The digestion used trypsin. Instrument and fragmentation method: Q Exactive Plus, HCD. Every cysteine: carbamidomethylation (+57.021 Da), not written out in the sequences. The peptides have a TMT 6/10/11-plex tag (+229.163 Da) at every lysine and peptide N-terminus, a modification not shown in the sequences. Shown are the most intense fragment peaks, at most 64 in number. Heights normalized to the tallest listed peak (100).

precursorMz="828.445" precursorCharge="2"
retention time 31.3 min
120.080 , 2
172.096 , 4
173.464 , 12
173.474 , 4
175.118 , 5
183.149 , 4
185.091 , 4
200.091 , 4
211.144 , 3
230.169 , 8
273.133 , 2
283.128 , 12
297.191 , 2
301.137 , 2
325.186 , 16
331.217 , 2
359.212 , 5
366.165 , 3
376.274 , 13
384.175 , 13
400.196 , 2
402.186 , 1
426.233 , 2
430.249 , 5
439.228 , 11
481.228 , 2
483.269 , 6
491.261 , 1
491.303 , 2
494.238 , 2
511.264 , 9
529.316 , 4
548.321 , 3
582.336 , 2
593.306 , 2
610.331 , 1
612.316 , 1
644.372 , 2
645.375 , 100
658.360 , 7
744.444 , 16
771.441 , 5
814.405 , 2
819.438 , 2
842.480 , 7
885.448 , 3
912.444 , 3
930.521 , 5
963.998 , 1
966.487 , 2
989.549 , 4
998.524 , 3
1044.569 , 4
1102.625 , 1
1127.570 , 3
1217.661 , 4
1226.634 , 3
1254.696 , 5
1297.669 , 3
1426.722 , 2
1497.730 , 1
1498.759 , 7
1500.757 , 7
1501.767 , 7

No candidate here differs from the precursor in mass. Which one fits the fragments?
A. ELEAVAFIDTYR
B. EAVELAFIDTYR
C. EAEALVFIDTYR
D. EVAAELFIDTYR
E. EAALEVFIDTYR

EAVELAFIDTYR, choice B. Count of matched b and y ions: 11 for A, 17 for B, 11 for C, 11 for D and 11 for E.

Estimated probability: 99%
Peak labels: {"120.080": "immonium F", "175.118": "y1", "230.169": "tag ion", "331.217": "a1", "359.212": "b1", "430.249": "b2", "439.228": "y3", "491.261": "y8-NH3++", "529.316": "b3", "658.360": "b4", "771.441": "b5", "814.405": "y6", "819.438": "parent-H2O++", "842.480": "b6", "885.448": "y7", "989.549": "b7", "998.524": "y8", "1102.625": "b8", "1127.570": "y9", "1217.661": "b9", "1226.634": "y10", "1297.669": "y11"}